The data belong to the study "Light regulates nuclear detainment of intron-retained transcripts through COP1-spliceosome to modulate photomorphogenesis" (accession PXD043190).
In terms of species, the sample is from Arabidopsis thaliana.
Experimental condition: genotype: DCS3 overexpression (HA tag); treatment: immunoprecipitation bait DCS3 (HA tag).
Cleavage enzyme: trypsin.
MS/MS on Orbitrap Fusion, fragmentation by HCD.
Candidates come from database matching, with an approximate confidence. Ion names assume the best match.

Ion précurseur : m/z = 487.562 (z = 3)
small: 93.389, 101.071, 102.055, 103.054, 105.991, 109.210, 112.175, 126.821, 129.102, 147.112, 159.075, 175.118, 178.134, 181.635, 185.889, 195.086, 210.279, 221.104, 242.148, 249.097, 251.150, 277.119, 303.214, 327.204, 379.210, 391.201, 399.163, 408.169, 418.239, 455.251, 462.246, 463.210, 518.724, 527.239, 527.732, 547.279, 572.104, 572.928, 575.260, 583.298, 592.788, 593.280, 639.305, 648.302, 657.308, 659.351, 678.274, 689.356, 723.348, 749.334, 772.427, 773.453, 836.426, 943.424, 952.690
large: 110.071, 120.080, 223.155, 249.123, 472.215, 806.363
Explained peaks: F immonium (120.080), H immonium (110.071), a2 (249.123), y7 (806.363), y8^2 (472.215), y11^2 (657.308), y11-H2O^2 (648.302), y8 (943.424), y10^2 (592.788), b2 (277.119), y2 (303.214), y1-H2O (129.102), y9-NH3^2 (527.732), y6 (749.334), y1 (147.112), internal-LQ (242.148), y3 (418.239), y9-H2O^2 (527.239), y4 (547.279), y8-H2O^2 (463.210), internal-LQH (379.210), Q immonium (101.071), E immonium (102.055), internal-HG (195.086)
Candidate: FELQHGSDEDRK
Estimated confidence: 0.99
Lower-ranked matches: n/a
Modified residues: none
Formula: C61H93N19O23
Cleavages seen: 9 of 11
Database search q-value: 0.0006
Residues the ladder does not order: L3-Q4, S7-D8